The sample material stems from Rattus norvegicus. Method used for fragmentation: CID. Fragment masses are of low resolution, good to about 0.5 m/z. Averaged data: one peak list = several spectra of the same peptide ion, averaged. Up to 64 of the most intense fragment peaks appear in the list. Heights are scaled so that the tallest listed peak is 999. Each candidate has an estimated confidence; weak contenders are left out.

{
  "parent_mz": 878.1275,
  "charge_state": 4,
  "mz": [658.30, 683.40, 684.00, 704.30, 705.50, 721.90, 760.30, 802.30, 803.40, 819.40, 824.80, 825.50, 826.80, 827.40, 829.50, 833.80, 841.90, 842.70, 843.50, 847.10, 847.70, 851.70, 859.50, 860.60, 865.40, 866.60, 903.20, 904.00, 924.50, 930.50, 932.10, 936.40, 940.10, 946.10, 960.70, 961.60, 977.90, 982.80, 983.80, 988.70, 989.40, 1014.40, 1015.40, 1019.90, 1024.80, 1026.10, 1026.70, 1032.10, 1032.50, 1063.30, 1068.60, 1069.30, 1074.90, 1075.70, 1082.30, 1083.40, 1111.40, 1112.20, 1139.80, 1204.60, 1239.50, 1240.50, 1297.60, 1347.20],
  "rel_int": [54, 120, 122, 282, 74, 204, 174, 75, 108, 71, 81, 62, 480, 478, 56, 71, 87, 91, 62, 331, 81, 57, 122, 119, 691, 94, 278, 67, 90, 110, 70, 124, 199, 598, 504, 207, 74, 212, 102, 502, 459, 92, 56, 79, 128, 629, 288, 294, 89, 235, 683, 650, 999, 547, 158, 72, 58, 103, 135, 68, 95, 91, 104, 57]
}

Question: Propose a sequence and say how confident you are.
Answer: C(+57.02)QEQEELDAEDDKGLTTQWREEDEEEAAR
Match probability: 99%

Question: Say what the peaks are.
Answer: 1074.90 -> y27 3+, 865.40 -> y22 3+, 946.10 -> y24 3+, 960.70 -> y16 2+, 826.80 -> y21 3+, 704.30 -> y6, 721.90 -> y18 3+, 760.30 -> y19 3+, 1082.30 -> y18 2+, 1139.80 -> y19 2+, 1024.80 -> y17 2+, 936.40 -> b23 3+, 1239.50 -> y21 2+, 1014.40 -> b8-H2O, 1032.50 -> b8, 824.80 -> b14 2+ or y13 2+, 802.30 -> y7-NH3, 819.40 -> y7, 932.10 -> y15 2+, 658.30 -> b5-NH3

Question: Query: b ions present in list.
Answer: b8 and b23.

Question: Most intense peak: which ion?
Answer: The peak at m/z 1074.90 is assigned to y27 3+, which represents the last 27 residues (EQEELDAEDDKGLTTQWREEDEEEAAR), charge 3+.